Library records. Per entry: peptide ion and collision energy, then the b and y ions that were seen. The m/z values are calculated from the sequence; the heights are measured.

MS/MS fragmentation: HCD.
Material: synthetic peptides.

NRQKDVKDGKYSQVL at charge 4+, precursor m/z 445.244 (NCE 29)
132.102 100 y1
231.170 14 y2
264.156 2 b4++
321.670 22 b5++
328.846 1 b8+++
371.204 12 b6++
390.551 3 b10+++
399.210 5 b3
435.251 24 b7++
473.916 15 b12+++
492.765 11 b8++
503.275 2 y13+++
516.602 34 b13+++
519.285 2 y9++
521.275 5 b9++
527.305 8 b4
549.625 26 b14+++
585.323 10 b10++
642.332 51 b5
666.855 17 b11++
690.380 6 y12++
710.371 8 b12++
741.400 8 b6
774.400 17 b13++

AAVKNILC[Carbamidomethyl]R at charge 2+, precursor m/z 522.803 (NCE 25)
143.081 10 b2
175.119 9 y1
242.150 14 b3
335.150 10 y2
370.245 6 b4
402.231 54 y6++
448.234 24 y3
451.766 75 y7++
484.288 10 b5
487.284 25 y8++
561.318 22 y4
597.372 10 b6
675.361 100 y5
710.456 5 b7
803.456 41 y6
870.487 4 b8
902.524 9 y7

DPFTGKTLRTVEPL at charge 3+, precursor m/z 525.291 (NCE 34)
132.102 8 y1
213.087 16 b2
229.155 100 y2
360.155 12 b3
461.203 8 b4
508.780 3 b9++
518.225 2 b5
557.335 2 y10++
558.313 5 y5
559.304 7 b10++
607.859 4 y11++
608.838 13 b11++
646.320 2 b6
673.359 61 b12++
681.393 2 y12++
714.414 1 y6
721.886 4 b13++
928.546 2 y8

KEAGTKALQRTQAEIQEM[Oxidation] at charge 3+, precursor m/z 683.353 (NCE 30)
166.053 72 y1
258.145 2 b2
295.096 25 y2
329.182 2 b3
423.154 9 y3
487.251 2 b5
536.238 3 y4
542.317 3 b10++
592.841 1 b11++
615.346 4 b6
656.870 8 b12++
686.383 2 b7
692.389 13 b13++
756.910 84 b14++
799.467 23 b8
813.452 80 b15++
877.481 100 b16++
895.957 3 y16++
927.526 2 b9
942.003 54 b17++
960.478 2 y17++
1083.627 1 b10

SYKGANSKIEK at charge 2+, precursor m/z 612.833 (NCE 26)
147.113 28 y1
251.103 10 b2
276.155 19 y2
379.198 6 b3
389.239 8 y3
436.219 5 b4
487.785 100 y9++
539.780 21 b10++
569.317 17 y10++
718.409 11 y6
789.446 7 y7
836.426 8 b8
846.468 93 y8
949.510 14 b9
974.563 25 y9
1078.553 17 b10

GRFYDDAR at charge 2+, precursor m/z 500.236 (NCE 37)
175.119 32 y1
214.130 14 b2
246.156 100 y2
361.183 31 y3
471.725 1 y7++
476.210 16 y4
524.262 6 b4
639.273 63 y5
754.315 73 b6
786.342 31 y6
825.353 7 b7

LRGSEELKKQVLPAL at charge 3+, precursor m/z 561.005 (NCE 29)
132.102 10 y1
203.139 4 y2
270.192 1 b2
300.192 54 y3
336.669 3 b6++
393.211 1 b7++
413.276 3 y4
414.246 3 b4
505.342 3 y9++
521.306 2 b9++
543.289 5 b5
585.336 5 b10++
634.870 16 b11++
672.331 15 b6
691.412 100 b12++
739.938 1 b13++
768.498 1 y7
775.457 22 b14++
784.462 2 y14++
785.415 7 b7
913.510 4 b8

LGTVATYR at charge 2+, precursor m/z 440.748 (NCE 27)
171.113 15 b2
175.119 5 y1
272.160 100 b3
305.171 3 y5++
338.182 5 y2
355.695 1 y6++
371.229 1 b4
439.230 22 y3
510.267 100 y4
609.336 40 y5
710.383 25 y6
767.405 54 y7